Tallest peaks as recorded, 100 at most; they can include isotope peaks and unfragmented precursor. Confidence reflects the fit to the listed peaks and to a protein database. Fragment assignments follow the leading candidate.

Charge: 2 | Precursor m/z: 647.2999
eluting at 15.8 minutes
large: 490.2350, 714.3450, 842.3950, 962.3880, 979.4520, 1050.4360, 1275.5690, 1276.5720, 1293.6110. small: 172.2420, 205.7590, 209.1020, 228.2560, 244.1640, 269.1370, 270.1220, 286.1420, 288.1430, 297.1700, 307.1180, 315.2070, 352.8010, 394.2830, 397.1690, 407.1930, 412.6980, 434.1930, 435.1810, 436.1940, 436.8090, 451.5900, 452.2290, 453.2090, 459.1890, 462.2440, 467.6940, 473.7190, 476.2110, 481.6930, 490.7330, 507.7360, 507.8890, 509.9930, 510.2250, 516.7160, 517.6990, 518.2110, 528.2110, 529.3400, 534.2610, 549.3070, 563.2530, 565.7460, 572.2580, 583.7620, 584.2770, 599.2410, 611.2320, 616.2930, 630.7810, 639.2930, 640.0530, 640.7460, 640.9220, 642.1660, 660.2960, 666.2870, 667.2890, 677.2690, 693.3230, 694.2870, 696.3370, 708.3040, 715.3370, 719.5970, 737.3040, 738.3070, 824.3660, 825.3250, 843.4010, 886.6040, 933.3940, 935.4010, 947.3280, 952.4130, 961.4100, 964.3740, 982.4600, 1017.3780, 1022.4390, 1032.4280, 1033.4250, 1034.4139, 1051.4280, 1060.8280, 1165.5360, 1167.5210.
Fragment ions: y2 (244.1640) | y3 (315.2070) | b3-H2O (434.1930) | b3-NH3 (435.1810) | b7-NH3²⁺ (481.6930) | y8²⁺ (490.2350) | y8²⁺ iso1 (490.7330) | b8-H2O²⁺ (516.7160) | b9-NH3²⁺ (565.7460) | b5-NH3 (694.2870) | y6 (714.3450) | b6-NH3 (825.3250) | y7 (842.3950) | y7 iso1 (843.4010) | b7-H2O (961.4100) | b7-NH3 (962.3880) | y8 (979.4520) | a8 (1022.4390) | b8-H2O (1032.4280) | b8-H2O iso1 (1033.4250) | b8 (1050.4360) | y9 (1165.5360)
Sequence: QWHQMMHAPK
ID confidence: almost certain
PTMs: none
Error: -4.2 ppm
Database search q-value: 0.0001
Source protein: Two component transcriptional regulator, LytTR family (SAMN05444388_102610, A0A1M5JNA2)
Location: 116-125
Protein's organism: Flavobacterium johnsoniae
Precursor neutral mass: 1292.585 Da
Residues the ladder does not order: M5-H7, P9-K10

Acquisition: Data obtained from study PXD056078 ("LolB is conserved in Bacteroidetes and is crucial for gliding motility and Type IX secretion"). Biological source: Flavobacterium johnsoniae. Cleavage enzyme: trypsin. Instrument used: timsTOF Pro.